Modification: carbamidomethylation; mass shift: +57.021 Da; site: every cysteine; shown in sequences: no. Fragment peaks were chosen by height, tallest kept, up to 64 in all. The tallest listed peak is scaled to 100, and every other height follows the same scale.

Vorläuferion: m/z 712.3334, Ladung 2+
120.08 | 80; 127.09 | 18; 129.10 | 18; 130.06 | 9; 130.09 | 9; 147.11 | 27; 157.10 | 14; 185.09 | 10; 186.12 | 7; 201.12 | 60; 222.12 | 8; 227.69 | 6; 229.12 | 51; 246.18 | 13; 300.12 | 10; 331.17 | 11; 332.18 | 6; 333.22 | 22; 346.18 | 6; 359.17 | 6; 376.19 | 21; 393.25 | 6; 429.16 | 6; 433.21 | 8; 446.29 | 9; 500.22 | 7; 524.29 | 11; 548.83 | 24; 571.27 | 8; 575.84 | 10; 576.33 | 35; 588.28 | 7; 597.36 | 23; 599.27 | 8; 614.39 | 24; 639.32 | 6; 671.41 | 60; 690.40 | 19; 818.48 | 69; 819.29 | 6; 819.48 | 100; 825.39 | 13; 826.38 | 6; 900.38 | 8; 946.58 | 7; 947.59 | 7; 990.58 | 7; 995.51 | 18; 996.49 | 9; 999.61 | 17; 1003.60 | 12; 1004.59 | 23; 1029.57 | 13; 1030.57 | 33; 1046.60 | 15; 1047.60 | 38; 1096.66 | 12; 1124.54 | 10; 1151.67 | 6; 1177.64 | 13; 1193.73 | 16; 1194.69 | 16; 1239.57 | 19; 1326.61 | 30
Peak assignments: 147.11: y1 | 246.18: y2 | 393.25: y3 | 524.29: y4 | 639.32: y5 | 825.39: y6 | 995.51: y8 | 1124.54: y9 | 1239.57: y10 | 1326.61: y11 | 185.09: b2 | 300.12: b3 | 429.16: b4 | 599.27: b6 | 900.38: b8 | 129.10: y1-H2O | 130.09: y1-NH3 | 157.10: a2 | 571.27: a6 | 120.08: immonium F
Matches:
- PSDEGLWDMFVK (high)
Modified residues: none
Error: +2.3 ppm
Bonds covered: 10 of 11
Source protein: Protein sidekick-1 (SDK1, Q7Z5N4)
Residues: 1941-1952
Observed mass: 1422.652 Da
Residues the ladder does not order: G5-L6

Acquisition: The sample originates from Homo sapiens. Sample details: material: colon biopsy tissue; clinical group: severe ulcerative colitis; treatment: none (no infliximab history). Peptides were produced with trypsin as the protease. Instrument: Orbitrap Exploris 480; fragmentation: HCD.